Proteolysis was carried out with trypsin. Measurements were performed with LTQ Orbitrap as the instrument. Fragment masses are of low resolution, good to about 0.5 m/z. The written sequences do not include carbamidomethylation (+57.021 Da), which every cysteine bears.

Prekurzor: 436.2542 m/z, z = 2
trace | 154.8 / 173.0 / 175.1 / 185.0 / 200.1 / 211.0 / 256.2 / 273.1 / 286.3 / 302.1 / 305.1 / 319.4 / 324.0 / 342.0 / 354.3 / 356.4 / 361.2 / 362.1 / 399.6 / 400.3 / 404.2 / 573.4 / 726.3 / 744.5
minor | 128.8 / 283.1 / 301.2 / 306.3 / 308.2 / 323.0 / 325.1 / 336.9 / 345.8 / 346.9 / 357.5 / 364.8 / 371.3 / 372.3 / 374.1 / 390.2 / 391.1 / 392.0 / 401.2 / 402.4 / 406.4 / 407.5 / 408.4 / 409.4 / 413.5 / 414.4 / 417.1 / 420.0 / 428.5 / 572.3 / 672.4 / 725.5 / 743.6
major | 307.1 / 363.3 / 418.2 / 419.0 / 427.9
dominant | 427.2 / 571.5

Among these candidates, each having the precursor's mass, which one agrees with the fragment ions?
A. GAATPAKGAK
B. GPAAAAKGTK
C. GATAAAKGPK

A. Matched fragment ions of the b and y series: 12 for A, 6 for B and 9 for C.

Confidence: 0.95
Peak assignments: 283.1 b4-H2O | 301.2 b4 | 336.9 y7++ | 363.3 b9++ or y8-H2O++ | 372.3 y8++ | 427.2 prec-H2O++ | 571.5 y6 | 672.4 y7 | 743.6 y8 | 744.5 y8 M+1